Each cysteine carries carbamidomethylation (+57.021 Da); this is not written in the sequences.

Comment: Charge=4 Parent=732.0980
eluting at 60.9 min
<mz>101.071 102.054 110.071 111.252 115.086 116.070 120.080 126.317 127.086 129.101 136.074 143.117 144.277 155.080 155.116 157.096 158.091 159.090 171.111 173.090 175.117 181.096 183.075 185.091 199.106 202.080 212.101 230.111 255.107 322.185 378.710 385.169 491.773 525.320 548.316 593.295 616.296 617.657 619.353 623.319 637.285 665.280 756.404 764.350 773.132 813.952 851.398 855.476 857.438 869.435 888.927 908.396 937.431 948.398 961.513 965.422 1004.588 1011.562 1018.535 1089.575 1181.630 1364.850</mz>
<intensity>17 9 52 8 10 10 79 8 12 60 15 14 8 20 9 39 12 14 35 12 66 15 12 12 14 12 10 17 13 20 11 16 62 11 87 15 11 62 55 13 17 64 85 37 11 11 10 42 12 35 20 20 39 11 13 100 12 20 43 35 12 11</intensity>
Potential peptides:
1. DRYTEVSGGPSPTADFSM[Oxidation]GVVHAPYLR (99%)
Modified residues: oxidation on M18
Calculated mass: 2924.3763 Da
Error: -4.6 ppm
Bonds covered: 14 of 26
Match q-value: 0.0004
From protein: Secreted protein (SCO3582, Q9X935)
Location: 194-220
Precursor neutral mass: 2924.363 Da
Stretches of unproven order: R2-E5, P10-S11, P12-F16, S17-M18, G19-V20, P24-L26
Peak identities: imm E 102.05 | imm H 110.07 | imm F 120.08 | int(GP-CO) 127.09 | int(GV-CO) 129.10 | imm Y 136.07 | int(GP) 155.08 | int(GV) 157.10 | y1-NH3 158.09 | int(PT-CO) 171.11 | int(TA) 173.09 | y1 175.12 | int(PT-H2O) 181.10 | int(PS) 185.09 | int(PT) 199.11 | int(SGG) 202.08 | int(GGP) 212.10 | b2-NH3 255.11 | y6++ 378.71 | int(PTAD) 385.17 | y4 548.32 | y5 619.35 | y11++ 623.32 | a5 637.29 | b5 665.28 | y6 756.40 | b6 764.35 | b7 851.40 | y7 855.48 | y16++ 888.93 | b8 908.40 | y26+++ 937.43 | b9-NH3 948.40 | b9 965.42 | y9 1011.56 | y11-CH4SO 1181.63

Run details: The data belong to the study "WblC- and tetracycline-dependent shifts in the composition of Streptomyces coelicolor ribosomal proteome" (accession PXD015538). Origin (species): Streptomyces coelicolor A3(2). Sample details: strain: A3(2); material: 70S ribosome fraction; genotype: wblC deletion mutant; treatment: tetracycline; dose: 0.25 µg/ml; time: 2 h. The peptides come from proteins digested with trypsin. Fragmentation was carried out by HCD, with Q Exactive as the instrument.